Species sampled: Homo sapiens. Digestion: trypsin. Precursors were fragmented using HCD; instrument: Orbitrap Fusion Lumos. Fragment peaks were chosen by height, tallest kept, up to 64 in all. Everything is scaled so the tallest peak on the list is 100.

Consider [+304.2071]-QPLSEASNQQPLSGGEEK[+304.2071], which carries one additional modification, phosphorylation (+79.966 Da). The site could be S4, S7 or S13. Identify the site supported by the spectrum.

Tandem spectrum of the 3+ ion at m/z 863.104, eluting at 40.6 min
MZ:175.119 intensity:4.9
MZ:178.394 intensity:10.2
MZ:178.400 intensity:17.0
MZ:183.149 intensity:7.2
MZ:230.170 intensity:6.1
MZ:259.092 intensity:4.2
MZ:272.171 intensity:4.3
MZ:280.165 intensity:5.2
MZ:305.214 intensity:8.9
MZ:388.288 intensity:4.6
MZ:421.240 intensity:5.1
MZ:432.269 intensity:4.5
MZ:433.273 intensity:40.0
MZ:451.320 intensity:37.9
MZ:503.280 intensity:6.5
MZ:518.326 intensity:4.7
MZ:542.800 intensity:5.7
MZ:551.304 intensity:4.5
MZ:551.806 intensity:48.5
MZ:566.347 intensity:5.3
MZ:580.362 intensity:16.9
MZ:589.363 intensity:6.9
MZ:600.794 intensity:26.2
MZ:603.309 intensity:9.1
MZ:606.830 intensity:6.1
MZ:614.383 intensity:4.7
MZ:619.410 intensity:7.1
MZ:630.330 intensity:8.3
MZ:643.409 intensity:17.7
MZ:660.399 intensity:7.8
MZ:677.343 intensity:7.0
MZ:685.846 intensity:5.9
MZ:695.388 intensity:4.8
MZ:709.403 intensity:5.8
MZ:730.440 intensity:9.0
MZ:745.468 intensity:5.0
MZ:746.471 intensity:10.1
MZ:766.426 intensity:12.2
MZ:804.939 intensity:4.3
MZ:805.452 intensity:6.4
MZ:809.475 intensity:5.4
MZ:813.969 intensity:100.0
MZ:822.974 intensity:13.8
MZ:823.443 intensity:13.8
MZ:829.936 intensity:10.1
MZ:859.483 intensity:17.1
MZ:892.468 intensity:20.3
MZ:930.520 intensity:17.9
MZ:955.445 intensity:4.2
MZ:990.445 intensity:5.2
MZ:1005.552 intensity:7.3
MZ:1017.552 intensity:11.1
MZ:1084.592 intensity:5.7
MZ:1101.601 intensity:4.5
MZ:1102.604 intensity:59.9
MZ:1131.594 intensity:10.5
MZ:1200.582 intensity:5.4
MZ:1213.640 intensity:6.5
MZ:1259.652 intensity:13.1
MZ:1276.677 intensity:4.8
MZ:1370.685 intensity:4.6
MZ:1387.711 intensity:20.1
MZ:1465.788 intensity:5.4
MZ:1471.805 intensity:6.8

S13 is the modified position, so the peptide reads [+304.2071]-QPLSEASNQQPLS[+79.9663]GGEEK[+304.2071]. ion(s): y8++ at 600.794, b9 at 1259.652 and b10 at 1387.711 | fits: S13 | does not fit: S7. Ion(s) y8++ at 600.794, b6 at 930.520 and b10 at 1387.711: match for S13, no match for S4.

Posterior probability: 0.99
Fragment assignments: y8-H3PO4 1102.604 | y8-H3PO4++ 551.806 | b1 433.273 | y1 451.320 | y8++ 600.794 | y6-H3PO4 892.468 | b10 1387.711 | b6 930.520 | b3 643.409 | b5 859.483 | y2 580.362 | y5 823.443 | b9 1259.652 | y4 766.426 | b7 1017.552 | b8 1131.594 | b4 730.440 | intact tag 305.214 | y7-H3PO4 1005.552 | y7-H3PO4++ 503.280 | y3 709.403 | y8 1200.582 | y6 990.445 | b10-NH3 1370.685 | EE internal 259.092